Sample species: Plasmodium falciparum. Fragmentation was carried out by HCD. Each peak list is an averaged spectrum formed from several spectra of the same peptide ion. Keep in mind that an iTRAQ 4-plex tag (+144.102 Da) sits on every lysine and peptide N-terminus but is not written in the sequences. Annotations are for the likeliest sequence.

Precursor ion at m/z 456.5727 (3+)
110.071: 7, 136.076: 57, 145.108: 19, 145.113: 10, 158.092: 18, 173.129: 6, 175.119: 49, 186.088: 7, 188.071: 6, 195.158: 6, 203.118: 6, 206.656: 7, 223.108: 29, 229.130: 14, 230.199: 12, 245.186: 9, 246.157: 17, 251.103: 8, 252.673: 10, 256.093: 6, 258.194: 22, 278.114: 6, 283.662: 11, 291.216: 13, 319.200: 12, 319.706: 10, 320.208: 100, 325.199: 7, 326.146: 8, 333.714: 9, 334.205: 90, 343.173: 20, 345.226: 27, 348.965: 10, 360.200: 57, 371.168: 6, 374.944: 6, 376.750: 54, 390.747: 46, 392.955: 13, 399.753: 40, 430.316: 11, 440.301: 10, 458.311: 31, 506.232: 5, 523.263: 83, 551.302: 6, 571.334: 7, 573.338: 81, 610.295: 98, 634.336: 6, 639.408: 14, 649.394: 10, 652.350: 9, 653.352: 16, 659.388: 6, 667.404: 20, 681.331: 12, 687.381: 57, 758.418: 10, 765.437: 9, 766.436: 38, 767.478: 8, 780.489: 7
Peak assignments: 175.119 y1; 246.157 y2; 360.200 y3; 523.263 y4; 610.295 y5; 681.331 y6; 258.194 b1; 345.226 b2; 458.311 b3; 573.338 b4; 687.381 b5; 758.418 b6; 158.092 y1-NH3; 229.130 y2-NH3; 343.173 y3-NH3; 506.232 y4-NH3; 440.301 b3-H2O; 230.199 a1; 430.316 a3; 659.388 a5; 186.088 int(NA); 223.108 int(SY-CO); 251.103 int(SY); 278.114 int(YN); 136.076 Y immonium; 145.108 cleaved tag
First choice: ISIDNASYNAR (prob. 99%)
PTMs: only the fixed ones | Formula: C55[13C]3H94N17[15N]O20 | Intensity explained: 54% | Bonds covered: 10 of 10 | Stretches of unproven order: none